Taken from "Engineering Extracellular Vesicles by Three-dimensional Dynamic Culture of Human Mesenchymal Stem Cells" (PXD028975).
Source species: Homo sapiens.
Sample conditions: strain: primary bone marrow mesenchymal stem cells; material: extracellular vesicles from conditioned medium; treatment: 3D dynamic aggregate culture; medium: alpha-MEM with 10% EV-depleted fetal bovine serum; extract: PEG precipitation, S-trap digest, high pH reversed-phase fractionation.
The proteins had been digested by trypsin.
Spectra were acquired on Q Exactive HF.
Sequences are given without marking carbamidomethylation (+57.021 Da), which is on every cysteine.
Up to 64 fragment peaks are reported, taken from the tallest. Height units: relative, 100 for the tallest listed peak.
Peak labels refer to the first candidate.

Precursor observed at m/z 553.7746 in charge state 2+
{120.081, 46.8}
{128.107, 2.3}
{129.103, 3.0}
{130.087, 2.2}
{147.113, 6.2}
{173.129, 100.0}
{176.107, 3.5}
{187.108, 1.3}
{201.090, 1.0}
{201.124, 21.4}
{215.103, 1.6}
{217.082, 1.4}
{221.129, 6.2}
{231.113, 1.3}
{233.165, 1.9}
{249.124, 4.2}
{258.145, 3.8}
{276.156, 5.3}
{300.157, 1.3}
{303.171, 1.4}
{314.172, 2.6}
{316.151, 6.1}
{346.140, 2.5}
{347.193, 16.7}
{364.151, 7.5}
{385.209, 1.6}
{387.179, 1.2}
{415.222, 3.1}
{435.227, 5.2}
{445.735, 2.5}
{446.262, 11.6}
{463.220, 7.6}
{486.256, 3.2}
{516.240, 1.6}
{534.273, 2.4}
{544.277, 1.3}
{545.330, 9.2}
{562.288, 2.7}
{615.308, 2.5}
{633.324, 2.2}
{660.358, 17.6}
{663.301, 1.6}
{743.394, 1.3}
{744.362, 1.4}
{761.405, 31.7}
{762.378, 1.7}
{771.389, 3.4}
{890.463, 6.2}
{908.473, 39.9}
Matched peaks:
ion	m/z
y2	249.124
y3	364.151
b2	201.124
b3	258.145
b5	486.256
b7	743.394
y3-H2O	346.140
a2	173.129
Sequence: SLGDLEKDVM
Certainty: 65%
Could also be: DTEELRSEK (10%); none of these (25%)
More than one sequence is compatible with the scan.
Precursor neutral mass: 1105.535 Da